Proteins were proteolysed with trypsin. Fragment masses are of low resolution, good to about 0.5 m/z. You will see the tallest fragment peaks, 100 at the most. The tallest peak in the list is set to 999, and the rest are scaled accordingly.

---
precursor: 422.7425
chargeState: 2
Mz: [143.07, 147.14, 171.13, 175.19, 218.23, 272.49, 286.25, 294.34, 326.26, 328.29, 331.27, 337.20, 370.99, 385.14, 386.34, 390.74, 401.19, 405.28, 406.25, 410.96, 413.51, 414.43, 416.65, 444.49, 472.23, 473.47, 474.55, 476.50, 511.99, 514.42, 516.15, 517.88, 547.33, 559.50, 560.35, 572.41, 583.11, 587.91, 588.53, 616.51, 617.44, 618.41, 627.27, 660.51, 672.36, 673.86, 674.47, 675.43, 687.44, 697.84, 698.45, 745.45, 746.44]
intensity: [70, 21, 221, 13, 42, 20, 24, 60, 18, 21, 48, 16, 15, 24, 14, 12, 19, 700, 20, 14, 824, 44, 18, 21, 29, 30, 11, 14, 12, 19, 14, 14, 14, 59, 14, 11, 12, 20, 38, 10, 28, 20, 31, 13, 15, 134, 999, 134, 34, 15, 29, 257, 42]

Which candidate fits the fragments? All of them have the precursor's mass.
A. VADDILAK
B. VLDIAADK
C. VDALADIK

A = VADDILAK. Count of matched b and y ions: 14 for A, 6 for B and 5 for C.

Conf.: 99%
Peak assignments: y1 = 147.14, b2 = 171.13, y2 = 218.23, b3 = 286.25, y3 = 331.27, precursor-18(2+) = 413.51, y4 = 444.49, y5 = 559.50, y5 iso1 = 560.35, b6 = 627.27, y6 = 674.47, y6 iso1 = 675.43, b7 = 698.45, y7 = 745.45, y7 iso1 = 746.44